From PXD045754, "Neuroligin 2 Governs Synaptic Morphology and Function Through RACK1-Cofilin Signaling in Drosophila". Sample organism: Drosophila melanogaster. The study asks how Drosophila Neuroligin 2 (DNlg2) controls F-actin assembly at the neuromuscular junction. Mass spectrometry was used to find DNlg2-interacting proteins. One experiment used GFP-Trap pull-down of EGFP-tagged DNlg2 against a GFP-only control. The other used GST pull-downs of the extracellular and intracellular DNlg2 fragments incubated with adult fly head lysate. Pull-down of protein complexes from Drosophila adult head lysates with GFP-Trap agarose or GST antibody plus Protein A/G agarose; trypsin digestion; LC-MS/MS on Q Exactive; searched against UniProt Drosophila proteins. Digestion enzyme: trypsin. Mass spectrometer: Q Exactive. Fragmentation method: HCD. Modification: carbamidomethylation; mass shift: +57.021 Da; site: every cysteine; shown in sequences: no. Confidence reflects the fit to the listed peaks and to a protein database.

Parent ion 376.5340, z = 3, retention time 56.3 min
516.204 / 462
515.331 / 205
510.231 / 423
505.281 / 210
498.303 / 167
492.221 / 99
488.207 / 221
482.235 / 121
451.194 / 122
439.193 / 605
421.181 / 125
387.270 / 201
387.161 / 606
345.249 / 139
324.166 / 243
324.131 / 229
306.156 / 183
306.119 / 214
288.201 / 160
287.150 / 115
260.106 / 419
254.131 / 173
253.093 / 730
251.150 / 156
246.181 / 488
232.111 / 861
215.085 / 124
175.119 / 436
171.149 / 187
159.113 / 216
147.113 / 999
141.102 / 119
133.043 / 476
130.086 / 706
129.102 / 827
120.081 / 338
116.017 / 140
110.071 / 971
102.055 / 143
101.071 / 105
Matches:
1. SVHDALCVVK | confident, 99%
Modified residues: only the fixed ones | Chemical formula: C48H82N14O15S | Calculated monoisotopic mass: 1126.5805 Da | Error: -0.3 ppm | Intensity explained: 67% | Bonds covered: 7 of 9 | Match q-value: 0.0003 | From protein: T-complex protein 1 subunit alpha (CCT1, P12613) | Protein's organism: Drosophila melanogaster
Fragment ions: 110.071 H immonium, 129.102 y1-H2O, 130.086 y1-NH3, 133.043 C(cam) immonium, 147.113 y1, 159.113 a2, 232.111 CV-CO internal, 246.181 y2, 253.093 HD internal, 260.106 CV internal, 306.156 b3-H2O, 324.131 HDA internal, 324.166 b3, 345.249 y3, 421.181 b4-H2O, 439.193 b4, 482.235 b9-H2O^2+, 492.221 b5-H2O, 505.281 y4, 510.231 b5